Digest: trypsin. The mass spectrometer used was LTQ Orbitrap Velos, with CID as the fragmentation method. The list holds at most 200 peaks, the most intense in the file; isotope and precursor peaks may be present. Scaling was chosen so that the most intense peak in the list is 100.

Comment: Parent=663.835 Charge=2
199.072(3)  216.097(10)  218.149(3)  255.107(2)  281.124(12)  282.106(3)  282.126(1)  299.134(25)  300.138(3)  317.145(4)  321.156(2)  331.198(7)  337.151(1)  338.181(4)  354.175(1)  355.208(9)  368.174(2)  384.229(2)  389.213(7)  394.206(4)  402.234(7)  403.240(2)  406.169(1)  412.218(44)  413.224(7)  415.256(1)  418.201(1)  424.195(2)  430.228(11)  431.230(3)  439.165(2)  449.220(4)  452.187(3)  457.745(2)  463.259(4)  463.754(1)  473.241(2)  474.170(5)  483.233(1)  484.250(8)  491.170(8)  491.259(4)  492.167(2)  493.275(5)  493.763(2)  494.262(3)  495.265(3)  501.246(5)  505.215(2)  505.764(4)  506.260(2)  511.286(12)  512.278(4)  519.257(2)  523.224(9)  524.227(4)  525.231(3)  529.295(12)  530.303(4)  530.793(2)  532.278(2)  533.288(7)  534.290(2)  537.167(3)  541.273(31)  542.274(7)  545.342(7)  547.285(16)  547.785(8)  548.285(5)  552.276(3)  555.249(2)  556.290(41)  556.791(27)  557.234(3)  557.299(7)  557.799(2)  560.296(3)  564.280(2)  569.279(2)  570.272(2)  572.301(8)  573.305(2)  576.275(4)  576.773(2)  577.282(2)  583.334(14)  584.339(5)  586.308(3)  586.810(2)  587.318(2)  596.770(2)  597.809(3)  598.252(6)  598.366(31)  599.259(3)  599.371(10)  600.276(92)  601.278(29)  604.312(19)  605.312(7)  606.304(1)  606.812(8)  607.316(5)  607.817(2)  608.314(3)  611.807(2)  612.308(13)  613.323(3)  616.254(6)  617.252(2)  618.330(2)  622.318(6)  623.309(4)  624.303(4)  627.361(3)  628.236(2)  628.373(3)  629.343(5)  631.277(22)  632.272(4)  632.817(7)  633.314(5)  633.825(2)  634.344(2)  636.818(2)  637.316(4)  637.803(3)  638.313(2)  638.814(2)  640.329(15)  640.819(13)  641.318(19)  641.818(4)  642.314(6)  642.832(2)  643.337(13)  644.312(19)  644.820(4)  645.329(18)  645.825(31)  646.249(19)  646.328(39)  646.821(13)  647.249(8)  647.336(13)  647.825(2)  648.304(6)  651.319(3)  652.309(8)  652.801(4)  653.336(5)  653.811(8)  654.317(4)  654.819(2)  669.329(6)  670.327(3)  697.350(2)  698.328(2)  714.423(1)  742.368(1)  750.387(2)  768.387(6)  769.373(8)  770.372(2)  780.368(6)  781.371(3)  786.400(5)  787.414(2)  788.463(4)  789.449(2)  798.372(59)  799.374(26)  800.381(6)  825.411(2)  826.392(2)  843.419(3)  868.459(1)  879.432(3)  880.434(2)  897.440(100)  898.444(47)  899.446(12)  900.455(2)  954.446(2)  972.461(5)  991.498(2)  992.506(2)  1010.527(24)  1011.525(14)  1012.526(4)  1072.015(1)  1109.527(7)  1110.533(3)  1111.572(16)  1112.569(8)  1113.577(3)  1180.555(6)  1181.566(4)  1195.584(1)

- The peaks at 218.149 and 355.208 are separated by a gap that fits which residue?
  For a gap of 137.059, the match is histidine (H), with residue mass 137.059.

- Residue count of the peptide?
  Length: 13 residues.

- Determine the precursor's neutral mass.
  That works out to 1325.655 Da: (m/z − 1.00728) × 2.

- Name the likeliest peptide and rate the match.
  1) NTTIVEGAGEHAK	very high, 99%

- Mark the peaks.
  199.072 -> b2-17; 216.097 -> b2; 218.149 -> y2; 299.134 -> b3-18; 300.138 -> b3-18+i; 317.145 -> b3; 338.181 -> y3-17; 355.208 -> y3; 402.234 -> a4; 403.240 -> a4+i; 412.218 -> b4-18; 413.224 -> b4-18+i; 415.256 -> int(TTIV); 430.228 -> b4; 431.230 -> b4+i; 449.220 -> y9^2; 484.250 -> y4; 505.764 -> y10^2; 511.286 -> b5-18; 529.295 -> b5; 530.303 -> b5+i; 541.273 -> y5; 542.274 -> y5+i; 547.285 -> y11-18^2; 547.785 -> y11-18^2+i; 548.285 -> y11-18^2+2i; 556.290 -> y11^2; 556.791 -> y11^2+i; 597.809 -> y12-18^2; 606.812 -> y12^2; 607.316 -> y12^2+i; 607.817 -> y12^2+2i; 608.314 -> y12^2+3i; 612.308 -> y6; 640.329 -> b6-18; 641.318 -> b6-17; 651.319 -> y7-18; 652.309 -> y7-17; 669.329 -> y7; 670.327 -> y7+i; 697.350 -> b7-18; 698.328 -> b7-17; 768.387 -> b8-18; 769.373 -> b8-17; 770.372 -> b8-17+i; 780.368 -> y8-18; 781.371 -> y8-18+i; 786.400 -> b8; 798.372 -> y8; 799.374 -> y8+i; 800.381 -> y8+2i; 825.411 -> b9-18; 826.392 -> b9-17; 843.419 -> b9; 879.432 -> y9-18; 880.434 -> y9-18+i; 897.440 -> y9; 898.444 -> y9+i; 899.446 -> y9+2i; 900.455 -> y9+3i; 954.446 -> b10-18; 972.461 -> b10; 992.506 -> y10-18; 1010.527 -> y10; 1011.525 -> y10+i; 1012.526 -> y10+2i; 1109.527 -> b11; 1110.533 -> b11+i; 1111.572 -> y11; 1112.569 -> y11+i; 1113.577 -> y11+2i; 1180.555 -> b12; 1181.566 -> b12+i; 1195.584 -> y12-17

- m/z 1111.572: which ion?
  m/z 1111.572 corresponds to y11, i.e. the last 11 residues (TIVEGAGEHAK), charge 1+.